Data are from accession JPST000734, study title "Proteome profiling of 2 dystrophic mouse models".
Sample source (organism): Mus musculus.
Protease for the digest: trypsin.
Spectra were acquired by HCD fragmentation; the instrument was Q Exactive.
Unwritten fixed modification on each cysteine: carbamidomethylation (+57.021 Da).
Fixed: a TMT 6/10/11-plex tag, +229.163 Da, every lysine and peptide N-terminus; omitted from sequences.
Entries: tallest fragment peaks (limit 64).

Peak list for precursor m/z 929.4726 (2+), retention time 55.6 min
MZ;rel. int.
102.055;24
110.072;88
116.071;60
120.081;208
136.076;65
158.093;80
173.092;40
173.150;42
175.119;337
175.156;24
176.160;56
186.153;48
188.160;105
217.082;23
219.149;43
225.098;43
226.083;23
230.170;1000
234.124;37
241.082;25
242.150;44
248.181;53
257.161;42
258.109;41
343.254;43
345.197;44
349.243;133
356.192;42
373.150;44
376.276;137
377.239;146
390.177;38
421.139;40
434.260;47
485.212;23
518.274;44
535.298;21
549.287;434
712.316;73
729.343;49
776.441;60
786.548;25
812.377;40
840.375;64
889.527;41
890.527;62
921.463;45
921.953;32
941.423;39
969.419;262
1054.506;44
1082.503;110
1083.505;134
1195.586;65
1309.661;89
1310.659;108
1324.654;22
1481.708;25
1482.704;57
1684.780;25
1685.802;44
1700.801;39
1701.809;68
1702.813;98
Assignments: 175.12: y1 +R | 535.30: y4 +NFV | 776.44: y6 +IQ | 889.53: y7 +I | 1309.66: y10 +M[+31.9898]QE | 1481.71: y12 +GD | 377.24: b1 +F | 434.26: b2 +G | 549.29: b3 +D | 712.32: b4 +M[+31.9898] | 840.38: b5 +Q | 969.42: b6 +E | 1082.50: b7 +I | 1195.59: b8 +I | 158.09: y1-NH3 | 257.16: y2-NH3 | 518.27: y4-NH3 | 349.24: a1 | 812.38: a5 | 941.42: a6 | 1054.51: a7 | 242.15: internal IQ | 258.11: internal QE | 356.19: internal IQN | 390.18: internal QNF | 421.14: internal M[+31.9898]QE | 102.06: Imm-E | 120.08: Imm-F | 230.17: cleaved tag | 1083.51: b7 isotope | 1310.66: y10 isotope
Peptide: FGDM[+31.9898]QEIIQNFVR 0.90
Precursor mass error: +0.7 ppm
Intensity explained: 70%
Backbone bonds with an ion: 10 of 12
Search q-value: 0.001
Neutral mass: 1856.931 Da
Residues whose order the peaks leave open: N10-V12